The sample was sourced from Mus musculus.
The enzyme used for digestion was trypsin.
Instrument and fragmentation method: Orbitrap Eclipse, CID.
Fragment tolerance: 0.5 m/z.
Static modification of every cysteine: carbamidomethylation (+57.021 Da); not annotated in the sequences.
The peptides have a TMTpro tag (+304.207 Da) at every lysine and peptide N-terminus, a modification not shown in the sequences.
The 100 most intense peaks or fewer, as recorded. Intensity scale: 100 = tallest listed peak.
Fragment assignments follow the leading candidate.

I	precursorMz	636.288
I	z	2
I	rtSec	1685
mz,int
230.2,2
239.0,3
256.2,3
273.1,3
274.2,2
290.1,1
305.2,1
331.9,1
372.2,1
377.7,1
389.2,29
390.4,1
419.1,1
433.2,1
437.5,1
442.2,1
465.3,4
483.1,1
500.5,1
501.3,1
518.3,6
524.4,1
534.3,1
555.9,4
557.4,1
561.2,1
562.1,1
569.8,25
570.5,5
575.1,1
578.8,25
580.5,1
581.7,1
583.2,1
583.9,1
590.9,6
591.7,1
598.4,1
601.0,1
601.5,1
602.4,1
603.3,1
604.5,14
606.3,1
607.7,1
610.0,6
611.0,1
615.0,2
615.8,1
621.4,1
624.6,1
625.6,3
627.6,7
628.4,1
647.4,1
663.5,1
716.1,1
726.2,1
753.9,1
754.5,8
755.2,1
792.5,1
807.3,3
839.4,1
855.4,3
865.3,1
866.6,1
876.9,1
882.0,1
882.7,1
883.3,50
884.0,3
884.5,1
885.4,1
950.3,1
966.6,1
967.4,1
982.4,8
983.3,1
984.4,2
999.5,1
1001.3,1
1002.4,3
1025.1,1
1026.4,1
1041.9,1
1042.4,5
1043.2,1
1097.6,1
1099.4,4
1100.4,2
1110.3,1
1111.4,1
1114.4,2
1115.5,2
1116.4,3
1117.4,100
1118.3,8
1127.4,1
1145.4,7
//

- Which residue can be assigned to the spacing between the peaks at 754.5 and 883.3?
  Spacing 128.8 -> glutamate (E), residue mass 129.0.

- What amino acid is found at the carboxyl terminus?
  Aspartate (D).

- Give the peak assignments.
  883.3: b4
389.2: y3
569.8: b6^2+
754.5: b3
982.4: b5
518.3: y4
465.3: b1
855.4: a4
807.3: y6
273.1: y2-17
390.4: y3 isotope
983.3: b5 isotope

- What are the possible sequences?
  CCEEVRD 99%

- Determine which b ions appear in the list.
  b1, b3, b4, b5 and b6.

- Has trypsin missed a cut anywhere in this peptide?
  1: after R6.

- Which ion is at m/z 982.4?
  The ion at m/z 982.4 is b5, corresponding to the first 5 residues (CCEEV), charge 1+.